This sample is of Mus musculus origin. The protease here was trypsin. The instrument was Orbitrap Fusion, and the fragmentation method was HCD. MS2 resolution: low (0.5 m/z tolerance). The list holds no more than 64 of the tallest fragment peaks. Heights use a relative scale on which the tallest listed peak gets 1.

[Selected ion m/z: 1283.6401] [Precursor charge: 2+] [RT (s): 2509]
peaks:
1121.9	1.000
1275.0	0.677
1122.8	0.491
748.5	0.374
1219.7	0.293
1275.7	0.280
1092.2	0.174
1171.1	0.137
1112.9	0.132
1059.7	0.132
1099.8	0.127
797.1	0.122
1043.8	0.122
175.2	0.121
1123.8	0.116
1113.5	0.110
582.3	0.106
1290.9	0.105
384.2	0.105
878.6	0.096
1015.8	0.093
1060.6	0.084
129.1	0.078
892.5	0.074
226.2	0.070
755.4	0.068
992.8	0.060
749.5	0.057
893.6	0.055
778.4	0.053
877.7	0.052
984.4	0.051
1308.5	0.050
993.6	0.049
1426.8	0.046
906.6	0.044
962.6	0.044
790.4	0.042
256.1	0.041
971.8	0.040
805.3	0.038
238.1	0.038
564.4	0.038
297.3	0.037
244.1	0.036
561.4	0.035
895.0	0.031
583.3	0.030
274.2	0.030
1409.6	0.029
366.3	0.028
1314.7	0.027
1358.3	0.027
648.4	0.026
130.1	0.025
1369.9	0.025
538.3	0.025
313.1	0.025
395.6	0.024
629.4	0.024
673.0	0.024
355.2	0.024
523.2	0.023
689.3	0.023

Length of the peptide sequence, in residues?
23 residues in total.

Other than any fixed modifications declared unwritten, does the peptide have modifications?
No.

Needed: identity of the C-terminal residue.
R, arginine.

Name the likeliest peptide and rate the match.
KPSAPTPVQAYGQSNYSTQTWVR
Estimated confidence: 99%
Competing matches: none close

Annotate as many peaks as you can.
| m/z | ion |
|---|---|
| 175.2 | y1 |
| 226.2 | b2 |
| 256.1 | y2-H2O |
| 274.2 | y2 |
| 313.1 | b3 |
| 366.3 | b4-H2O |
| 384.2 | b4 |
| 561.4 | y4 |
| 564.4 | b6-H2O |
| 582.3 | b6 |
| 583.3 | b6 13C |
| 689.3 | y5 |
| 778.4 | b8 |
| 790.4 | y6 |
| 878.6 | a9 |
| 895.0 | y15++ |
| 906.6 | b9 |
| 1043.8 | y18++ |
| 1092.2 | y19++ |
| 1171.1 | y21++ |
| 1219.7 | y22++ |
| 1275.0 | precursor-H2O++ |
| 1426.8 | y12 |

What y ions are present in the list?
y1, y2, y4, y5, y6, y12, y15, y18, y19, y21 and y22.

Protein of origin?
Tensin-3 (Tns3, Q5SSZ5), residues 569 to 591.

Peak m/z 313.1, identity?
m/z 313.1 is assigned as b3, that is, the first 3 residues (KPS), charge 1+.